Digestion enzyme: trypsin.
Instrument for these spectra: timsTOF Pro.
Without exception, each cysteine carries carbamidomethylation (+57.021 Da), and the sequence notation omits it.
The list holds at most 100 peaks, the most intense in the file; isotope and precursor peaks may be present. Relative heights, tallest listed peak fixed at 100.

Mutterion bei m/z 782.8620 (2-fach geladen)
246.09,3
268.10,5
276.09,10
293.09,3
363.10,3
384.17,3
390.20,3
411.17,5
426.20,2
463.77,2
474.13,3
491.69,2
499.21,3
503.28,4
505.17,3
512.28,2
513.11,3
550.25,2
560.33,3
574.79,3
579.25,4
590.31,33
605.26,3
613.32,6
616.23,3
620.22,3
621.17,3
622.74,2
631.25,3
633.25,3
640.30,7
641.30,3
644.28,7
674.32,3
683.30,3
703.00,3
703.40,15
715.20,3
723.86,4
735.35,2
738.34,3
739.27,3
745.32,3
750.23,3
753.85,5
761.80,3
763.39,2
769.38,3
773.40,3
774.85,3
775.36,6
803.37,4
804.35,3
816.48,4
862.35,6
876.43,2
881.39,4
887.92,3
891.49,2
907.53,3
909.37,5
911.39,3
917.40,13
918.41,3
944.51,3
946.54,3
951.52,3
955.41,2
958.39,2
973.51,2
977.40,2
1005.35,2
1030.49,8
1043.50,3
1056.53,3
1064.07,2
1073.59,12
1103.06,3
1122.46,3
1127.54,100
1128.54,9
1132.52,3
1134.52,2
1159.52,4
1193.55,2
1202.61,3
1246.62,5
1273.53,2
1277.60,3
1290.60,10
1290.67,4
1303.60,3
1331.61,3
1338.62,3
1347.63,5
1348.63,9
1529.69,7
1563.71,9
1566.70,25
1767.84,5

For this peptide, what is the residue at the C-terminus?
K, lysine.

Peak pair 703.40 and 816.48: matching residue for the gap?
Gap 113.08: leucine or isoleucine (L/I), residue mass 113.08.

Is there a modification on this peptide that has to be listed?
No, none.

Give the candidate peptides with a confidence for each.
DCSEEQLLSIQDK [99%]

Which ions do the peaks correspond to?
390.20 y3 | 503.28 y4 | 590.31 y5 | 703.40 y6 | 816.48 y7 | 1073.59 y9 | 1202.61 y10 | 363.10 b3 | 621.17 b5 | 1303.60 b11 | 463.77 y8-H2O^2+ | 474.13 b4-H2O | 958.39 b8-NH3
Apparently also in the isolation window: SMGYPLNYYDNTK [z=2] - 640.30 y5 | 917.40 y7 | 1127.54 y9 | 1290.60 y10